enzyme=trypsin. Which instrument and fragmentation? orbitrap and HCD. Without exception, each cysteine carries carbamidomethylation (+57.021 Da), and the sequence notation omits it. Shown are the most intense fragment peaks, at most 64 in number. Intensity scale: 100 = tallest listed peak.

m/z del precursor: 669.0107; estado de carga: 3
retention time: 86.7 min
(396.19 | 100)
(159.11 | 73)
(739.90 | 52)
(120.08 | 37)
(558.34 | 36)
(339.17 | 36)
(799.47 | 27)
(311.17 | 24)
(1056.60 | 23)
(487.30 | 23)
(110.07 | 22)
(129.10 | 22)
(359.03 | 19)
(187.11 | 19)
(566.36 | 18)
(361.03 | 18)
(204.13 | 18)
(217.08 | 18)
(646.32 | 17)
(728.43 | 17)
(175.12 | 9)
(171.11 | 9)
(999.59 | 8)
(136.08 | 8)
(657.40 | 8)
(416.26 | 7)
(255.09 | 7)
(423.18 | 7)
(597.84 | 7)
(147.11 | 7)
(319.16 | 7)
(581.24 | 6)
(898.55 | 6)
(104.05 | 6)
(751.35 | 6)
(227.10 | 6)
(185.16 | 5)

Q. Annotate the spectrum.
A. 175.12 is y1 +R | 416.26 is y3 +LQ | 487.30 is y4 +A | 558.34 is y5 +A | 657.40 is y6 +V | 728.43 is y7 +A | 799.47 is y8 +A | 898.55 is y9 +V | 999.59 is y10 +T | 1056.60 is y11 +G | 739.90 is y15++ | 339.17 is b3 +[Gln->pyro-Glu]-QNL | 396.19 is b4 +G | 751.35 is b16-NH3++ | 311.17 is a3 | 171.11 is internal-LG | 423.18 is internal-PGMH | 104.05 is immonium M | 110.07 is immonium H

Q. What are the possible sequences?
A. [Gln->pyro-Glu]-QNLGMPGMHGTVAAVAALQR [near certain, 99%]